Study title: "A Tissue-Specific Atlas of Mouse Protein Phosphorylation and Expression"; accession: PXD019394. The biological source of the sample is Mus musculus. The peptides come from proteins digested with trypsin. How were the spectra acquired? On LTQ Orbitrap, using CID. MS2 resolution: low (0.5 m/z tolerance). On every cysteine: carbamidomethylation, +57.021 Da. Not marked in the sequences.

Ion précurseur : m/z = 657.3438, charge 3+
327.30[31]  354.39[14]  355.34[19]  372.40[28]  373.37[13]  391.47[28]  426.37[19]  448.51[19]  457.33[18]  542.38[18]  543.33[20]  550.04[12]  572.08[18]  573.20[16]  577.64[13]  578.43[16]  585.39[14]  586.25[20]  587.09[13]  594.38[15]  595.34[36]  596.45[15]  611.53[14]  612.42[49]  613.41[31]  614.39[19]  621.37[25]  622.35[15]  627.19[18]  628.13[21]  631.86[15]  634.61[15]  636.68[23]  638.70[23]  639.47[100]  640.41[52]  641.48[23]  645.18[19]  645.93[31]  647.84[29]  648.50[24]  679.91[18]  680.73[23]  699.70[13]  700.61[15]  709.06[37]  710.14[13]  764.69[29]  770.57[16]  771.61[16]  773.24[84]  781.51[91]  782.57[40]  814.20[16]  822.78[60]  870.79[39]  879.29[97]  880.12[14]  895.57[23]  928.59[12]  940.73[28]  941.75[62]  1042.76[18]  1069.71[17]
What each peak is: 327.30 b3+; 391.47 y7++; 426.37 b4+; 448.51 y8++; 457.33 y3+; 594.38 b5-H2O+; 595.34 b10++; 612.42 b5+; 636.68 y11++; 679.91 y12++; 773.24 y13++; 781.51 y7+; 782.57 y7+ 13C; 822.78 y14++; 879.29 y15++; 895.57 y8+; 928.59 b8+ or y16++; 1042.76 y9+
Putative peptide: NVIVWSTQFNPGGIFYK [confident, 99%]
Theoretical neutral mass: 1969.0098 Da
Mass error: -0.1 ppm
Bond coverage: 9 of 16
From protein: Low-density lipoprotein receptor-related protein 1B (Lrp1b, Q9JI18)
Protein's organism: Mus musculus